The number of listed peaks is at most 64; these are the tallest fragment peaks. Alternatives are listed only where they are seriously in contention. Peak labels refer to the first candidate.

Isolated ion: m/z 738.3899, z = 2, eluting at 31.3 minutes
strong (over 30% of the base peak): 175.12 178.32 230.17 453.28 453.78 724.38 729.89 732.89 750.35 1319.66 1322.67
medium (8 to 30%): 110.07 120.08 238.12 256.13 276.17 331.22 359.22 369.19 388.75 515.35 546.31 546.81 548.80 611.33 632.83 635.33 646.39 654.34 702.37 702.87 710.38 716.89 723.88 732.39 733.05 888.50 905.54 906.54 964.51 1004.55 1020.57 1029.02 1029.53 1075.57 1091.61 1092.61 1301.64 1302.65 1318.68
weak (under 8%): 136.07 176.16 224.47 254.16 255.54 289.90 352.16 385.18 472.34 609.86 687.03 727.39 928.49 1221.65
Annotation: y1+ +R = 175.12; y5+ = 905.54; y5++ = 453.28; y6+ +D = 1020.57; y7+ +A = 1091.61; y7++ = 546.31; b3+ +GPT = 256.13; y2-NH3+ = 515.35; y3-NH3+ = 646.39; b3-H2O+ = 238.12; whole tag = 230.17; y5++ iso1 = 453.78; y5+ iso1 = 906.54
Matches:
#1 GPTEADELMK[TMT6plex]R (99%)
PTMs: a TMT 6/10/11-plex tag on K10 | Molecular formula: C59[13C]4H107N16[15N]O21S | Theoretical neutral mass: 1474.7653 Da | Error: -0.0 ppm | Share of listed intensity explained: 23% | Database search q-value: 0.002 | Species: Homo sapiens

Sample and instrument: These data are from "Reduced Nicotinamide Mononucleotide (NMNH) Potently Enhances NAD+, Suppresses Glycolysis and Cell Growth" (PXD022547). The sample analysed here came from Homo sapiens. Recorded for this sample: material: cultured cells. Digestion: trypsin. MS instrument: Orbitrap Fusion Lumos | fragmentation: HCD.